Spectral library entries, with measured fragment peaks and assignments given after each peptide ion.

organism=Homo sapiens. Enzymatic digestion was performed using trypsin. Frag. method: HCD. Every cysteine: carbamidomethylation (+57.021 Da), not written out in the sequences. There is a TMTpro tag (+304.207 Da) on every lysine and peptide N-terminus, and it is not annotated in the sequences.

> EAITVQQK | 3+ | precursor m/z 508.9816
110.071 42
115.087 7
117.102 6
136.076 18
155.118 10
173.129 20 int(TV-CO)
175.119 10
183.113 18 int(TV-H2O)
201.123 6 int(TV)
226.119 6
228.134 9 int(VQ)
230.171 19
233.185 6
240.098 7
281.189 8
281.681 11 y2-NH3²⁺
294.145 16
305.216 36 whole tag
305.874 6
334.726 16
337.194 6
338.722 12
345.219 20
351.212 14
355.197 14
360.218 10
362.237 44
363.236 23
377.256 9
388.290 11
395.718 12
406.264 9 a1
418.300 19
427.266 7
434.258 84 b1
451.323 100 y1
477.301 8 a2
481.311 43
489.337 7
505.296 97 b2
507.296 6
531.384 22
535.305 7
545.291 9
561.373 8 y2-H2O
562.355 32 y2-NH3
563.301 22
579.381 51 y2
590.385 12 a3
618.380 67 b3
636.352 17
660.317 17
675.393 11
676.440 19
678.328 13
683.404 8
690.413 30 y3-NH3
701.417 76 b4-H2O
707.438 19 y3
719.427 67 b4
773.404 6
800.486 9 b5-H2O
818.495 10 b5
850.450 9
Chance of being right: 0.99

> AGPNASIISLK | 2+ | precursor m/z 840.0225
110.071 7
154.194 8
160.633 9
207.415 9
227.751 33
230.171 29
233.181 30
280.713 7
280.897 7
305.214 38 whole tag
325.768 8
348.259 29 a1
360.017 9
376.252 86 b1
388.291 12
433.272 46 b2
451.321 90 y1
521.778 17
522.267 10
544.994 9
557.298 9
564.406 35 y2
644.368 39 b4
651.436 100 y3
682.412 9
687.413 17 a5
715.404 48 b5
722.376 9
740.386 8
764.516 64 y4
774.441 15 a6
784.425 23 b6-H2O
785.418 9 b6-NH3
802.438 55 b6
831.509 13 parent-NH3²⁺
877.607 21 y5
887.528 17 a7
897.510 17 b7-H2O
915.520 62 b7
964.640 22 y6
1000.617 9 a8
1028.603 44 b8
1035.675 25 y7
1097.624 13 b9-H2O
1098.632 16 b9-H2O+i
1115.639 28 b9
1199.658 8
1203.427 8
1210.718 11 b10-H2O
1211.701 8 b10-NH3
1246.768 11 y9
1303.788 31 y10
1374.837 9
1446.856 12
1516.905 13
1517.900 49
1518.897 68
1521.910 33
Chance of being right: 0.99